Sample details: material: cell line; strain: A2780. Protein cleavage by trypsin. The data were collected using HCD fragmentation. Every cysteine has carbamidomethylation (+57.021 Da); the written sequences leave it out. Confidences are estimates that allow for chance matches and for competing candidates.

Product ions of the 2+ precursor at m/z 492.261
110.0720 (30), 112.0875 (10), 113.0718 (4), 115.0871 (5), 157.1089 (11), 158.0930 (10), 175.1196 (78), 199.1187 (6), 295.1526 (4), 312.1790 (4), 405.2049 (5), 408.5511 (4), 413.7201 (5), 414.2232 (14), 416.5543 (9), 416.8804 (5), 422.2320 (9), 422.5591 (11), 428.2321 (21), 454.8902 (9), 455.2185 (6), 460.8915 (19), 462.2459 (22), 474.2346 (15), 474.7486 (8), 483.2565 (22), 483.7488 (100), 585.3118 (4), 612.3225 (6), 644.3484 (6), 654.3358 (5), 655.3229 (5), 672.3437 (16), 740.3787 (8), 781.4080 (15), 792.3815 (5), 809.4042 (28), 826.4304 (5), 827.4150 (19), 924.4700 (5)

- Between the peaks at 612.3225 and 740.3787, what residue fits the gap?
  The difference is 128.0562, which corresponds to glutamine (Q), residue mass 128.0586.

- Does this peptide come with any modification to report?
  No modification to report.

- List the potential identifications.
  1. RSQAAASHR - 99%

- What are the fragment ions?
  y1 (175.1196), y2 (312.1790), y6 (612.3225), y7 (740.3787), y8 (827.4150), b6 (585.3118), b7 (672.3437), b8 (809.4042), b8^2 (405.2049), y1-H2O (157.1089), y1-NH3 (158.0930), y2-NH3 (295.1526), b7-H2O (654.3358), b7-NH3 (655.3229), b8-NH3 (792.3815), a7 (644.3484), a8 (781.4080), precursor-H2O^2 (483.2565), precursor-NH3^2 (483.7488), imm. H (110.0720), imm. R-NH3 (112.0875)

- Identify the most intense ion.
  The peak at m/z 483.7488 is precursor-NH3^2: the whole peptide after loss of ammonia.